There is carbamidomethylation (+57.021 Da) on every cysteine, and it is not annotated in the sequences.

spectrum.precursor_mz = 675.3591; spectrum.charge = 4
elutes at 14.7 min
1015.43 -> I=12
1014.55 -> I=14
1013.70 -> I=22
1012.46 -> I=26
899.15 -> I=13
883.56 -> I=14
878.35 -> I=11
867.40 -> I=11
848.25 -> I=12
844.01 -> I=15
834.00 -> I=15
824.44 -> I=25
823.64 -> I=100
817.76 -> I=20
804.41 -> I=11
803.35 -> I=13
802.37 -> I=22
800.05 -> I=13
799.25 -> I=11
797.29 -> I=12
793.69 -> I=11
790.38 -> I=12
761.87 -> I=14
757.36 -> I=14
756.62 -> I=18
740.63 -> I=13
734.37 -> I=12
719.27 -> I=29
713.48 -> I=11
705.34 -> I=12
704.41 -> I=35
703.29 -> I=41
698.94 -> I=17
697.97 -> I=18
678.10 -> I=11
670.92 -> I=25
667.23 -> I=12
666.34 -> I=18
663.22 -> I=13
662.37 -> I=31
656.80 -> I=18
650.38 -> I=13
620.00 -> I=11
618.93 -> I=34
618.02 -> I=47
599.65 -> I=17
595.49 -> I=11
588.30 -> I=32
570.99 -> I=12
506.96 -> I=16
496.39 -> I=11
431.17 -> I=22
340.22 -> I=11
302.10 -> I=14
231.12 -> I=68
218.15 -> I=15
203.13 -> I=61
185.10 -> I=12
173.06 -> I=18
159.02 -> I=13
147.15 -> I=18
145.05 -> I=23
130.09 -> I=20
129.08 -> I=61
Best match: TEAEIKTESTEKPNKPLVN(deam)GEAIAK
How sure: 98%
Precursor mass error: +0.0 ppm | Explained intensity: 43% | Bond coverage: 11 of 24 | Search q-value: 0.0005 | Protein: Uncharacterized protein, isoform B (Dmel\CG10600, B7YZX6) | Residues: 378-402 | Protein's organism: Drosophila melanogaster | Neutral mass: 2697.407 Da | Order taken from the database: T1-E2, I5-E8, S9-E11, K12-K15, P16-L17, G20-I23
Annotation:
  823.64 y23^3+
  231.12 b2
  203.13 a2
  129.08 y1-H2O
  703.29 y7
  588.30 y6
  1012.46 y10
  802.37 y8
  431.17 b4
  147.15 y1
  506.96 y10^2+
  218.15 y2
  844.01 b15^2+
  302.10 b3
  883.56 b16-H2O^2+
  803.35 y8 13C
  740.63 y14^2+
  899.15 y17^2+
  570.99 y11^2+ or y16^3+

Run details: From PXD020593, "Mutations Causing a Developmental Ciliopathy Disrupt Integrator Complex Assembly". Species listed for the study: Drosophila melanogaster and Homo sapiens. Peptides were produced with trypsin as the protease. Instrument for these spectra: Orbitrap Fusion. The fragment scans are low resolution (about ±0.5 m/z).